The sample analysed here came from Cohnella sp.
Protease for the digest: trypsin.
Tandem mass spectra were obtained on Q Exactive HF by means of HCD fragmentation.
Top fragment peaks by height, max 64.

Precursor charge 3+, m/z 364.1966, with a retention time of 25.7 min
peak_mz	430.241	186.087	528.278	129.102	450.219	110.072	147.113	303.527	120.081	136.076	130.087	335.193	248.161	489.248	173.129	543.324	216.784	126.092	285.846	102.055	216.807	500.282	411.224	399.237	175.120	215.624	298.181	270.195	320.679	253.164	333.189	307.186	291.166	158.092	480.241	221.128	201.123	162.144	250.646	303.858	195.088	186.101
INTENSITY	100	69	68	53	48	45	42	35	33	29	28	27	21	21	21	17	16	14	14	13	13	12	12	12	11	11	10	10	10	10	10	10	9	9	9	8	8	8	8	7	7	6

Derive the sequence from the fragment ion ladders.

Precursor m/z 364.1966 at 3+ works out to 1089.568 Da neutral mass.

y fragments, read from the C-terminus, starting with one water and one proton (19.018):
y1 147.113: +128.095 = K
y2 248.161: +101.048 = T
y3 335.193: +87.032 = S
y4 450.219: +115.026 = D
From the last y ion to the intact peptide (MH+): 640.36 = a stretch of undetermined residues

b fragments, read from the N-terminus, starting with one proton (1.007):
b2 270.195: +269.188 = a gap that fits L/I + R (order open)
b3 399.237: +129.042 = E
b4 528.278: +129.041 = E

Joining the ladders at b 528.278 and y 450.219: 113.09 = L/I

From these steps alone: (269.188 Da)EELDSTK. L stands for leucine or isoleucine, which have the same mass.

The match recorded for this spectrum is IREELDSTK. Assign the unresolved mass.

Gap 269.188 -> IR (269.185)
Calculated mass 1089.567 Da; observed 1089.568 Da.

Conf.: 99%
Matched peaks: 528.278 = b4 | 129.102 = y1-H2O | 450.219 = y4 | 147.113 = y1 | 130.087 = y1-NH3 | 335.193 = y3 | 248.161 = y2 | 489.248 = y8^2 | 102.055 = E immonium | 500.282 = a4 | 399.237 = b3 | 270.195 = b2 | 253.164 = b2-NH3 | 480.241 = y8-H2O^2